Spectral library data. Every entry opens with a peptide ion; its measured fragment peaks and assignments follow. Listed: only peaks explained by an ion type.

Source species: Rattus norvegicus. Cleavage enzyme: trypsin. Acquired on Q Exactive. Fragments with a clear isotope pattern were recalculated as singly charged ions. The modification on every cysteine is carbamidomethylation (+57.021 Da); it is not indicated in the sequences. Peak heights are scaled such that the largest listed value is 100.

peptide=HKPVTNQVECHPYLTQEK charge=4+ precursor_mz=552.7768
248.150, 8 (b2-H2O);
258.144, 28 (y2-H2O);
266.160, 28 (b2);
273.163, 9 (b5-H2O^2+);
386.203, 24 (y3-H2O);
404.213, 8 (y3);
427.140, 7 (internal ECH);
462.280, 8 (b4);
505.259, 20 (y4);
545.315, 12 (b5-H2O);
563.330, 7 (b5);
618.351, 15 (y5);
757.851, 10 (y12-NH3^2+);
781.408, 24 (y6);
788.407, 10 (b7-NH3);
878.461, 100 (y7);
1015.521, 8 (y8);
1175.556, 11 (y9);
1286.583, 16 (y10-H2O);
1304.593, 18 (y10);
1403.660, 13 (y11)
Estimated probability: 0.99